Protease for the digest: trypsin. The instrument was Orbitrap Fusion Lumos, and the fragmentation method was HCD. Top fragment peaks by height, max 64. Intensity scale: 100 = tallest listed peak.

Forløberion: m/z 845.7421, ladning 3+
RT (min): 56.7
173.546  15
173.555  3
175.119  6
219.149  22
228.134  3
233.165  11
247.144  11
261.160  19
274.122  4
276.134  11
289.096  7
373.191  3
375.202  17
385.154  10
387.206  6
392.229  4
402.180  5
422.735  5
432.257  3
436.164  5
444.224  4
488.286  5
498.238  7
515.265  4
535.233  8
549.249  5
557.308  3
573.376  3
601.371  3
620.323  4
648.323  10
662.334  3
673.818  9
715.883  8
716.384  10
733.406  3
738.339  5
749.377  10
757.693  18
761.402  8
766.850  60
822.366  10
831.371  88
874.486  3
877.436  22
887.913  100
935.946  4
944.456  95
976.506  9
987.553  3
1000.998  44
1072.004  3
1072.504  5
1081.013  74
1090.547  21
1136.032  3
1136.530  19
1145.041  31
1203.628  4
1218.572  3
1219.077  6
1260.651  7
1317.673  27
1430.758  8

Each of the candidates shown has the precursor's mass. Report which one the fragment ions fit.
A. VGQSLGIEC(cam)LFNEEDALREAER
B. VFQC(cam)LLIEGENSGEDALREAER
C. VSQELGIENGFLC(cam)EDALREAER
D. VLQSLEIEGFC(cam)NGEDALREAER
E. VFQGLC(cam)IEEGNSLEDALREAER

B fits best. Ion matches (b and y): 6 for A, 18 for B, 5 for C, 5 for D and 7 for E.

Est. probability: 0.99
Ions assigned:
887.913 → y16^2
944.456 → y17^2
831.371 → y15^2
1081.013 → b19^2
766.850 → y14^2
1000.998 → y18^2
1145.041 → y20^2
219.149 → a2
1136.530 → y20-NH3^2
375.202 → b3
247.144 → b2
276.134 → int(FQ)
648.323 → b5
822.366 → y15-H2O^2
673.818 → y12^2
761.402 → b6
535.233 → b4
289.096 → int(QC(cam))
1219.077 → y21^2 M+1
387.206 → int(C(cam)LL)
175.119 → y1
436.164 → int(FQC(cam))
1072.504 → b19-NH3^2
402.180 → int(QC(cam)L)
422.735 → y7^2
549.249 → int(FQC(cam)L)
738.339 → y13^2
274.122 → int(C(cam)L)
935.946 → y17-NH3^2
515.265 → int(QC(cam)LL)
620.323 → a5
874.486 → b7
1136.032 → y20-H2O^2
1072.004 → b19-H2O^2
733.406 → a6
1218.572 → y21^2